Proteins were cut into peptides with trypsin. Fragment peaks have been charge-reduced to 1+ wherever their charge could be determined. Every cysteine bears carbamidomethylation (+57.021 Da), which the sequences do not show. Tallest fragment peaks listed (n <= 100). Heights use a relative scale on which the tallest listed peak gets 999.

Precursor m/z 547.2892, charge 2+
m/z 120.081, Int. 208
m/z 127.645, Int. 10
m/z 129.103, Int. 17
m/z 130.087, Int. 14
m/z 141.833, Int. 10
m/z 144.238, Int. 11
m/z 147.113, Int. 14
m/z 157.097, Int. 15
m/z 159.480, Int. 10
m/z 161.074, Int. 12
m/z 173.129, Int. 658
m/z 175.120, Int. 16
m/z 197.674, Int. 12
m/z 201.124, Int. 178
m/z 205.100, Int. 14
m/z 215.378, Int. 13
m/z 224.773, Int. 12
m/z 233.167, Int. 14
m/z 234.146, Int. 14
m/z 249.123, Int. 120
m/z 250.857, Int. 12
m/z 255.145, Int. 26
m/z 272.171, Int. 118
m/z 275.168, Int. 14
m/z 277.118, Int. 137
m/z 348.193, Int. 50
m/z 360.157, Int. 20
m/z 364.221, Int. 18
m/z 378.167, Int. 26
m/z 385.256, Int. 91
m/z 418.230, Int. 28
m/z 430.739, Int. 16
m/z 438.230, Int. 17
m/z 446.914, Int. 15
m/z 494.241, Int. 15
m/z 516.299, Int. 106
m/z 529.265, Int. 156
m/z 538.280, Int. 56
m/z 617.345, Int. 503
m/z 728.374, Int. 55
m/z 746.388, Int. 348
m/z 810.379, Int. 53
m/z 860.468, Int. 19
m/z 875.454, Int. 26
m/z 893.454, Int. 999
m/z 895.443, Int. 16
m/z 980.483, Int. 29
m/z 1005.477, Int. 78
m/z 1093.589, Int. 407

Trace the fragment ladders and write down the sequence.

For the precursor at m/z 547.2892 in charge state 2+, the neutral mass is 1092.564 Da.

The y ladder begins at 19.018 (water plus a proton) and is read from the C-terminus:
y1 175.120: +156.102 = R
y2 272.171: +97.051 = P
y3 385.256: +113.085 = L/I
y4 516.299: +131.043 = M
y5 617.345: +101.046 = T
y6 746.388: +129.043 = E
y7 893.454: +147.066 = F
Subtract the last y ion from the whole peptide (MH+): 200.12 = a gap, perhaps L/I + S, or T + V

b ladder (N-terminus first), start = proton (1.007):
b2 201.124: +200.117 = a gap, perhaps L/I + S, or T + V
b3 348.193: +147.069 = F

Putting the steps together: [200.117]FETMLPR. This is not a full sequence. Each L may be isoleucine.

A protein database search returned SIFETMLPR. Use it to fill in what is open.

SI weighs 200.116, for the gap of 200.117.
The peptide's calculated mass is 1092.564 Da.

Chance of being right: 99%
Fragment annotation:
893.45	y7
173.13	a2
617.35	y5
746.39	y6
120.08	imm. F
201.12	b2
277.12	int. FE
249.12	int. FE-CO
272.17	y2
516.30	y4
385.26	y3
538.28	precursor-H2O 2+
728.37	y6-H2O
348.19	b3
255.15	y2-NH3
875.45	y7-H2O
378.17	int. FET
360.16	int. FET-H2O
438.23	y7-H2O 2+
175.12	y1